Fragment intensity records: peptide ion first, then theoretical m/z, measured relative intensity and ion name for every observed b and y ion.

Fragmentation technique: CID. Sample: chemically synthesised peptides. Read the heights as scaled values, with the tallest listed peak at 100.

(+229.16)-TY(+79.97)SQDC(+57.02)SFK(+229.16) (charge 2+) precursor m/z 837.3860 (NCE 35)
-----
331.218  4 "b1"
376.276  22 "y1"
523.344  10 "y2"
574.248  4 "b2"
610.376  11 "y3"
661.280  4 "b3"
672.281  4 "y8²⁺"
770.407  67 "y4"
789.338  100 "b4"
885.434  10 "y5"
904.365  60 "b5"
1013.492  4 "y6"
1064.396  4 "b6"
1100.524  8 "y7"
1151.428  2 "b7"
1298.496  5 "b8"
1343.554  5 "y8"
-----

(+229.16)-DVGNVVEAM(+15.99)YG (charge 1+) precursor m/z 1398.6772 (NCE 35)
-----
444.266  5 "b2"
501.287  4 "b3"
615.330  37 "b4"
714.398  56 "b5"
813.467  66 "b6"
898.398  1 "y8"
942.509  100 "b7"
1013.547  94 "b8"
1054.487  2 "y10"
1160.582  38 "b9"
1323.645  30 "b10"
-----

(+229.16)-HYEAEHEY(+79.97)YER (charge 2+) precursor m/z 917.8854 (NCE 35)
-----
304.162  5 "y2"
367.229  30 "b1"
420.152  3 "y5²⁺"
430.211  7 "b5²⁺"
467.225  36 "y3"
498.740  5 "b6²⁺"
530.292  27 "b2"
553.203  3 "y7²⁺"
563.262  13 "b7²⁺"
588.721  10 "y8²⁺"
653.243  15 "y9²⁺"
659.335  46 "b3"
684.777  12 "b8²⁺"
710.255  49 "y4"
730.372  29 "b4"
766.308  19 "b9²⁺"
830.830  30 "b10²⁺"
839.297  59 "y5"
859.415  100 "b5"
976.356  62 "y6"
996.474  14 "b6"
1105.399  2 "y7"
1125.516  42 "b7"
1176.436  46 "y8"
1305.478  8 "y9"
1368.546  6 "b8"
1468.542  26 "y10"
1531.609  3 "b9"
1660.652  7 "b10"
-----

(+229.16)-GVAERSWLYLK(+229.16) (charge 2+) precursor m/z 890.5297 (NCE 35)
-----
287.192  8 "b1"
371.724  1 "b5²⁺"
376.276  100 "y1"
386.260  19 "b2"
457.297  19 "b3"
476.297  1 "y5²⁺"
489.360  53 "y2"
508.280  3 "b7²⁺"
564.822  8 "b8²⁺"
586.340  42 "b4"
597.863  59 "y7²⁺"
646.353  37 "b9²⁺"
652.423  74 "y3"
662.385  8 "y8²⁺"
697.903  11 "y9²⁺"
702.896  33 "b10²⁺"
742.441  37 "b5"
747.438  12 "y10²⁺"
765.507  33 "y4"
829.473  25 "b6"
951.586  36 "y5"
1015.552  19 "b7"
1038.619  62 "y6"
1128.636  53 "b8"
1194.720  44 "y7"
1291.700  53 "b9"
1323.762  10 "y8"
1394.799  21 "y9"
1404.784  71 "b10"
1493.868  4 "y10"
-----

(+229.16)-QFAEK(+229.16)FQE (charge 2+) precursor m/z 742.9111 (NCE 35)
-----
276.119  1 "y2"
358.229  26 "b1"
455.248  1 "y5²⁺"
505.297  17 "b2"
531.821  26 "b5²⁺"
576.334  11 "b3"
605.355  31 "b6²⁺"
669.385  100 "b7²⁺"
705.377  28 "b4"
780.445  26 "y4"
909.488  13 "y5"
980.525  26 "y6"
1062.635  3 "b5"
1127.593  38 "y7"
1209.703  3 "b6"
-----

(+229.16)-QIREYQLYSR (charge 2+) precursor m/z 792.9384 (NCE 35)
-----
262.151  4 "y2"
358.229  18 "b1"
425.214  4 "y3"
471.313  16 "b2"
524.293  38 "b6²⁺"
538.298  11 "y4"
557.786  7 "y8²⁺"
580.835  38 "b7²⁺"
614.328  15 "y9²⁺"
627.414  44 "b3"
662.367  49 "b8²⁺"
666.357  36 "y5"
705.883  100 "b9²⁺"
756.457  58 "b4"
829.420  60 "y6"
919.520  33 "b5"
958.463  29 "y7"
1047.578  15 "b6"
1114.564  5 "y8"
1160.662  20 "b7"
1227.648  4 "y9"
1323.726  22 "b8"
1410.758  71 "b9"
-----

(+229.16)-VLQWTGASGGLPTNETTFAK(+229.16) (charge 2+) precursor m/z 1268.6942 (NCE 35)
-----
376.276  5 "y1"
442.323  9 "b2"
447.313  9 "y2"
570.381  19 "b3"
594.381  6 "y3"
695.429  7 "y4"
756.461  19 "b4"
796.477  18 "y5"
857.508  21 "b5"
914.530  18 "b6"
925.519  6 "y6"
985.567  27 "b7"
1039.562  13 "y7"
1072.599  15 "b8"
1129.620  9 "b9"
1140.610  3 "y8"
1186.642  28 "b10"
1237.663  100 "y9"
1299.726  46 "b11"
1350.747  9 "y10"
1396.779  1 "b12"
1407.768  10 "y11"
1464.790  20 "y12"
1497.826  2 "b13"
1551.822  23 "y13"
1611.869  3 "b14"
1622.859  7 "y14"
1679.880  19 "y15"
1740.912  8 "b15"
1780.928  12 "y16"
1841.959  3 "b16"
1967.007  13 "y17"
-----

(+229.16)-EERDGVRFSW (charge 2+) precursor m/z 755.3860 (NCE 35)
-----
292.129  2 "y2"
359.213  25 "b1"
376.198  2 "y6²⁺"
408.706  2 "b5²⁺"
439.198  2 "y3"
458.240  5 "b6²⁺"
488.255  25 "b2"
511.762  13 "y8²⁺"
536.291  21 "b7²⁺"
576.283  48 "y9²⁺"
595.299  16 "y4"
609.825  21 "b8²⁺"
644.357  61 "b3"
653.341  100 "b9²⁺"
694.367  6 "y5"
751.389  5 "y6"
759.383  14 "b4"
816.405  5 "b5"
866.416  17 "y7"
915.473  5 "b6"
1022.517  13 "y8"
1071.574  1 "b7"
1151.559  14 "y9"
-----